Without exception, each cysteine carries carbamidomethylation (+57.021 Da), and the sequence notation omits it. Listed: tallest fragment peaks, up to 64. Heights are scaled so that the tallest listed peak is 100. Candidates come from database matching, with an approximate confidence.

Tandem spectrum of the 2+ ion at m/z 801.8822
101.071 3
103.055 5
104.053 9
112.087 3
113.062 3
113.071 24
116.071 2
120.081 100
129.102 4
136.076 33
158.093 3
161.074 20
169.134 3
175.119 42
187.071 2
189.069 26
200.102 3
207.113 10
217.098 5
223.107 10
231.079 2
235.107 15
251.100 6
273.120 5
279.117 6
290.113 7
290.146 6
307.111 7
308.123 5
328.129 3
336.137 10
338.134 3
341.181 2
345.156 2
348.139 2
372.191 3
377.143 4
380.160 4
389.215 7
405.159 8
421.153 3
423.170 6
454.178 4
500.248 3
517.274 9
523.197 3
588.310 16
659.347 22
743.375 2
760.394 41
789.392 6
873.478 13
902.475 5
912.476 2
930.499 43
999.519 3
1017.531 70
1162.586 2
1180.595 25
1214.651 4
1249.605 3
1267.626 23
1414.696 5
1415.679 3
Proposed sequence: GMFSYSGLTAAQVDR
Est. probability: 99%
Modifications: none | Explained intensity: 87% | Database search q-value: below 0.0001 | From protein: Aminotransferase (L490_2057, A0ABR4R9V7) | Location: 349-363 | Organism: Bordetella bronchiseptica | Order taken from the database: G1-M2
Identified fragments: immonium Q 101.071, immonium M 104.053, immonium R-17 112.087, immonium F 120.081, immonium Y 136.076, y1-17 158.093, a2 161.074, y1 175.119, b2 189.069, AQ internal 200.102, FS-28 internal 207.113, FS-18 internal 217.098, SY-28 internal 223.107, FS internal 235.107, SY internal 251.100, y2-17 273.120, MF internal 279.117, YSG-18 internal 290.113, y2 290.146, YSG internal 308.123, b3 336.137, SYS internal 338.134, y3-17 372.191, y3 389.215, b4-18 405.159, b4 423.170, y4-17 500.248, y4 517.274, y5 588.310, y6 659.347, y7-17 743.375, y7 760.394, y8 873.478, y9 930.499, y10-18 999.519, y10 1017.531, y11-18 1162.586, y11 1180.595, y12-18 1249.605, y12 1267.626, y13 1414.696

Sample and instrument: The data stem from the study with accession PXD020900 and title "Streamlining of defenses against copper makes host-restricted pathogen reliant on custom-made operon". The sample material stems from Bordetella bronchiseptica. Proteolysis: trypsin. Note that the instrument was Q Exactive.